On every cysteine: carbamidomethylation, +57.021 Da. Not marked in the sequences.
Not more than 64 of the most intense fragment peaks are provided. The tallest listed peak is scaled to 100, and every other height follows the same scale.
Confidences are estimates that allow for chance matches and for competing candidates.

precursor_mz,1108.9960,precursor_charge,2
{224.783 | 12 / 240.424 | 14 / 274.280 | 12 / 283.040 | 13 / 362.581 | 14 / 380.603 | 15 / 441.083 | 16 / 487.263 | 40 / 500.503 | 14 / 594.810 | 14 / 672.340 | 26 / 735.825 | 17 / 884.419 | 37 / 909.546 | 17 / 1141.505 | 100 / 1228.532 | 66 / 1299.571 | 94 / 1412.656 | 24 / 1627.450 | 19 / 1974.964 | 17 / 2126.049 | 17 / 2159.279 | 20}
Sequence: VLNCCGTIASPCPDANPNTR
Estimated confidence: strong, 90%
Modifications: only the fixed ones | Chemical formula: C88H145N29O32S3 | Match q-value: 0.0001 | Measured neutral mass: 2215.977 Da | Residues the ladder does not order: V1-T7, P11-C12, P13-D14, A15-N16, P17-R20
Ion assignments: y4 at 487.263, y6 at 672.340, y8 at 884.419, y10 at 1141.505, y11 at 1228.532, y12 at 1299.571, y13 at 1412.656

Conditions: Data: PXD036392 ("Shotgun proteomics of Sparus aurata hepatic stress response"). The material is from Sparus aurata. Conditions of this sample: material: liver; trial: net handling; time: 45 days. The digest was prepared with trypsin. MS used: Q Exactive.